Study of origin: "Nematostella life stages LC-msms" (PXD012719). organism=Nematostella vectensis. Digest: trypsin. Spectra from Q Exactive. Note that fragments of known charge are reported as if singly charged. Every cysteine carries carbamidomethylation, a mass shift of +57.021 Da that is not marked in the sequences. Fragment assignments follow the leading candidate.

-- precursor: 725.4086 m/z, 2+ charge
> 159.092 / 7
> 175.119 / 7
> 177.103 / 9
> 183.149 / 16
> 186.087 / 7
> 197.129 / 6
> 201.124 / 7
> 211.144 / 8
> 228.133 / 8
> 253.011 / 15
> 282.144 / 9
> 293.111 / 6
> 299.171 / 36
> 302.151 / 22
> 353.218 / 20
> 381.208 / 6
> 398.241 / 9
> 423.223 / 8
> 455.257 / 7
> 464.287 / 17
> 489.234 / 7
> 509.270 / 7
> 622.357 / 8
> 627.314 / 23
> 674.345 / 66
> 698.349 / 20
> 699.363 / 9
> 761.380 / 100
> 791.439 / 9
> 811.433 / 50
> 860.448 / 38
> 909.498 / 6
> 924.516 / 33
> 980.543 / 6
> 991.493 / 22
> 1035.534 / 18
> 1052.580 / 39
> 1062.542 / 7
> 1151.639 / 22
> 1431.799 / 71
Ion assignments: 186.087 (b2), 282.144 (b3-NH3), 299.171 (b3), 381.208 (b4-NH3), 398.241 (b4), 423.223 (y3), 509.270 (b5-NH3), 622.357 (b6-NH3), 627.314 (y5), 698.349 (y6), 811.433 (y7), 924.516 (y8), 1052.580 (y9), 1151.639 (y10)
What it could be: {"QGLVQIIAGFFEK": 0.99}
Modified residues: none
Elemental formula: C69H108N16O18
Calculated monoisotopic mass: 1448.8028 Da
Share of listed intensity explained: 35%
Bonds covered: 8 of 12
Protein: CUE domain-containing protein (NEMVEDRAFT_v1g122106, A7SKY0)
Taxon: Nematostella vectensis
Precursor neutral mass: 1448.803 Da